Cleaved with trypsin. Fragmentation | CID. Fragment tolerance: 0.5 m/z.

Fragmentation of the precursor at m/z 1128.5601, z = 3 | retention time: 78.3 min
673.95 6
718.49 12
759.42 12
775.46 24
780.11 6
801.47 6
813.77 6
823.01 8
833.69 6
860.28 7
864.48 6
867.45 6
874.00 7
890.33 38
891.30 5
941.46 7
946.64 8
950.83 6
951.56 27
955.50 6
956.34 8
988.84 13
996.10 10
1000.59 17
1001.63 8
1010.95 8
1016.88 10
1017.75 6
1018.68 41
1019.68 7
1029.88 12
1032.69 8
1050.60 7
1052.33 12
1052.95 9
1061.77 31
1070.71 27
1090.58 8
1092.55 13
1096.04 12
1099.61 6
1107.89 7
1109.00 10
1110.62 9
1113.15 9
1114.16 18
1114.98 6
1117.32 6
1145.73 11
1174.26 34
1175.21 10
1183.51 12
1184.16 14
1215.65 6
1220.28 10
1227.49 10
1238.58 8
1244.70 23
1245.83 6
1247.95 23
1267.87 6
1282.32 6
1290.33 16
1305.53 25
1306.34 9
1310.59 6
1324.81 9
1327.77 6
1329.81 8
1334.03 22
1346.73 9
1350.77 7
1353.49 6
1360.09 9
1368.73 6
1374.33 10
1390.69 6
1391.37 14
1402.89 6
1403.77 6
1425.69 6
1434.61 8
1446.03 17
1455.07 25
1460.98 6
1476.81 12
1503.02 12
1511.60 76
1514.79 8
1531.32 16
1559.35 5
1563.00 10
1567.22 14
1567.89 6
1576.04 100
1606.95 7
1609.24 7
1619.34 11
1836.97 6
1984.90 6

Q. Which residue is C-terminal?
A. K, lysine.

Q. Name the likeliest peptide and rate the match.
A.
- IFEQLQADSLKEEGTFAMTLIQDGNQIESK - firm, 99%

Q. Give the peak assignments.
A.
y6: 718.49
y7 +G: 775.46
y8 +D: 890.33
y9 +Q: 1018.68
y11 +LI: 1244.70
y13 +MT: 1476.81
y22++: 1220.28
b6: 759.42
b9 +ADS: 1032.69
b10 +L: 1145.73
b12 +KE: 1402.89
b16: 1836.97
b19++ +AMT: 1070.71
b21++ +LI: 1183.51
b22++ +Q: 1247.95
b23++ +D: 1305.53
b24++ +G: 1334.03
b25++ +N: 1390.69
b26++ +Q: 1455.07
b27++ +I: 1511.60
b28++ +E: 1576.04
b29++ +S: 1619.34
y9-H2O: 1000.59
y12-H2O: 1327.77
b13-NH3: 1514.79
b19-H2O++: 1061.77
b24-H2O++: 1324.81
b26-H2O++: 1446.03
y8 M+1: 891.30
y9-H2O M+1: 1001.63
y9 M+1: 1019.68
y11 M+1: 1245.83

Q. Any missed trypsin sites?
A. The missed-cleavage count is 1, with no cut after K11.

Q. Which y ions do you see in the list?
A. y6, y7, y8, y9, y11, y13 and y22.